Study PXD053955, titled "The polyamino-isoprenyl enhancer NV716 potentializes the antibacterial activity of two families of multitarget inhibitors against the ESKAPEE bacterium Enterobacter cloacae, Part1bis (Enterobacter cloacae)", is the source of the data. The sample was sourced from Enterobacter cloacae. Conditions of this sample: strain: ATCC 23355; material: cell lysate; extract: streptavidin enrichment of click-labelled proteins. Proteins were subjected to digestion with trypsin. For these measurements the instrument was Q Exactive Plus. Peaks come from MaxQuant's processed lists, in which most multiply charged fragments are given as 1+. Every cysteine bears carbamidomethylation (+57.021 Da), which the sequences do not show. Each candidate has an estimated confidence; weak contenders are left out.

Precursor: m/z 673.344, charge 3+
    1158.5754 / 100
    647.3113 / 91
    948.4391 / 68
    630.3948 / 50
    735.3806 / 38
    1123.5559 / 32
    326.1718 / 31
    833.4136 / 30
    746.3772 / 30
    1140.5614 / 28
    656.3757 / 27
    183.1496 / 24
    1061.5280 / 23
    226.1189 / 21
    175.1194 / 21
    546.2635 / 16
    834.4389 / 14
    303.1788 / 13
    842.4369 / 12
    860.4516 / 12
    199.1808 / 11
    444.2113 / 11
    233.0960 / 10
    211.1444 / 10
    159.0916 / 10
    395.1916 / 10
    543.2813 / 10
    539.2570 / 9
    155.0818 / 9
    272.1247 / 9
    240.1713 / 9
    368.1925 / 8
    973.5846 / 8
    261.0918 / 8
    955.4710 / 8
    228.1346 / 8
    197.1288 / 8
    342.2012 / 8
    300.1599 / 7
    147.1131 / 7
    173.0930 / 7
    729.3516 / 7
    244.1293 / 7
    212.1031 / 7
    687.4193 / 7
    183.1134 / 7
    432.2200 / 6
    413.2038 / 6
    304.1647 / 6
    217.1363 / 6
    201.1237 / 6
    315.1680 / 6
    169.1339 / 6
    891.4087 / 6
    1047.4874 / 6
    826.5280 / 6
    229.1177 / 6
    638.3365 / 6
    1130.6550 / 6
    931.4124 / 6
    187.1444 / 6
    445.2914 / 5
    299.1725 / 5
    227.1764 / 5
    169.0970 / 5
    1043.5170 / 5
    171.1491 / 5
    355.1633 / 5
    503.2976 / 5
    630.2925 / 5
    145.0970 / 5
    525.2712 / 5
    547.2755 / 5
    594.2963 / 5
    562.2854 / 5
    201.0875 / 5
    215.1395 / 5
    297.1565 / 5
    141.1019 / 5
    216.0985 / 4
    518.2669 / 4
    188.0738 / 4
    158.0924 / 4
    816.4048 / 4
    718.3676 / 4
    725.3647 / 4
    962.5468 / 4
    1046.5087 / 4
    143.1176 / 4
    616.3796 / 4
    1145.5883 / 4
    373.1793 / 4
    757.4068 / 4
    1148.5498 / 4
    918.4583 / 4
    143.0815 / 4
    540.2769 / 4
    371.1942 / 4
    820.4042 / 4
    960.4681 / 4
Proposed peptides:
1) ATAAEVFGLPLDSVTNEQR - 0.99
Intensity explained: 59%; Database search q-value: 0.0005; Protein: DNA polymerase I (polA, A0A330G2H9); Position in protein: 739-757; Organism: Enterobacter cloacae; Order not fixed by the main ion series: A1-T2, F7-L9
What each peak is:
143.0815: AA internal
145.0970: a2
155.0818: b2-H2O
158.0924: y1-NH3
173.0930: b2
175.1194: y1
183.1134: VT-H2O internal
183.1496: LP-CO internal
201.0875: AE internal
201.1237: VT internal
211.1444: LP internal
216.0985: TN internal
226.1189: b3-H2O
229.1177: EV internal
244.1293: b3
272.1247: AAE internal
297.1565: b4-H2O
303.1788: y2
304.1647: VFG internal
315.1680: b4
326.1718: PLD internal
371.1942: AAEV internal
413.2038: PLDS internal
432.2200: y3
444.2113: b5
525.2712: b6-H2O
543.2813: b6
546.2635: y4
630.2925: y5-NH3
647.3113: y5
729.3516: b8-H2O
746.3772: y6
833.4136: y7
842.4369: b9-H2O
860.4516: b9
931.4124: y8-NH3
948.4391: y8
1043.5170: y9-H2O
1061.5280: y9
1140.5614: y10-H2O
1158.5754: y10